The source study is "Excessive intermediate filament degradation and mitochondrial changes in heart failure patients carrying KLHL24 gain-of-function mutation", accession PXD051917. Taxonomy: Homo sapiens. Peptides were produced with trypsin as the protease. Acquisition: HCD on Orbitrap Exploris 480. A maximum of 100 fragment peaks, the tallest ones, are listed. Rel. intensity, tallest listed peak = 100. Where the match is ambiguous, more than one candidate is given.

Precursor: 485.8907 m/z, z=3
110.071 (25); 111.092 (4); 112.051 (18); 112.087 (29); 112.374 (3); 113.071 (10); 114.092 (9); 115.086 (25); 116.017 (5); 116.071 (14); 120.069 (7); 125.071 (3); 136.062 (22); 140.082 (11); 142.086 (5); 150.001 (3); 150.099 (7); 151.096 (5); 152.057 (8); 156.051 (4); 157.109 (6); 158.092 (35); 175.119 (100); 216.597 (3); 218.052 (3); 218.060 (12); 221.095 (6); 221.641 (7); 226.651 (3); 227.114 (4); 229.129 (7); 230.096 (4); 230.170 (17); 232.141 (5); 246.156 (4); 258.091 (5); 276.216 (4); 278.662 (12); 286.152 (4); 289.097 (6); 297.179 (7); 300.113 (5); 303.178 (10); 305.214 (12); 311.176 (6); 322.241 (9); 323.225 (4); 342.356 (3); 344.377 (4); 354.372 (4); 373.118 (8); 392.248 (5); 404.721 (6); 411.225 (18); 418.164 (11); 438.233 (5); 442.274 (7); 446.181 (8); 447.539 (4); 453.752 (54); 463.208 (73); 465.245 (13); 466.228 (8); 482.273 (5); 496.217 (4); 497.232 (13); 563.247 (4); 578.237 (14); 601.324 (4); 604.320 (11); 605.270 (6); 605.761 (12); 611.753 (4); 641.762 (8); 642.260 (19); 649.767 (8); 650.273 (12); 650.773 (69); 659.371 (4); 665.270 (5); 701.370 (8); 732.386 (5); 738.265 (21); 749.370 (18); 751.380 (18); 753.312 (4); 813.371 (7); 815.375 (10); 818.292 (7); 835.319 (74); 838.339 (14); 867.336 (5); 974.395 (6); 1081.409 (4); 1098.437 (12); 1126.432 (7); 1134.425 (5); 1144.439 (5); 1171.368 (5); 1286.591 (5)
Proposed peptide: [TMTpro]-C[Carbamidomethyl]RPC[Carbamidomethyl]DC[Carbamidomethyl]GAR
Conf.: 0.99
Formula: C49[13C]7H95N19[15N]2O18S3
Calculated mass: 1454.6502 Da
Error: +0.1 ppm
Explained intensity: 42%
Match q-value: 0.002
Protein match: Laminin subunit alpha-5 (LAMA5, O15230)
Protein positions: 1481-1489
Termini: one end was not made by the enzyme
Order taken from the database: none
Peak identities: 175.119 is y1, 835.319 is y7, 463.208 is y4, 158.092 is y1-17, 112.087 is Imm-R-17, 738.265 is y6, 578.237 is y5, 497.232 is b5(2+), 465.245 is b1, 305.214 is intact tag, 605.761 is b7(2+), 604.320 is b2-17, 418.164 is y7(2+), 303.178 is y3, 373.118 is internal PC[Carbamidomethyl]D, 701.370 is b3-17, 446.181 is y4-17, 229.129 is y2-17, 818.292 is y7-17, 289.097 is internal C[Carbamidomethyl]GA, 157.109 is y1-18, 974.395 is y8-17, 311.176 is b2(2+), 496.217 is y8(2+), 286.152 is y3-17, 246.156 is y2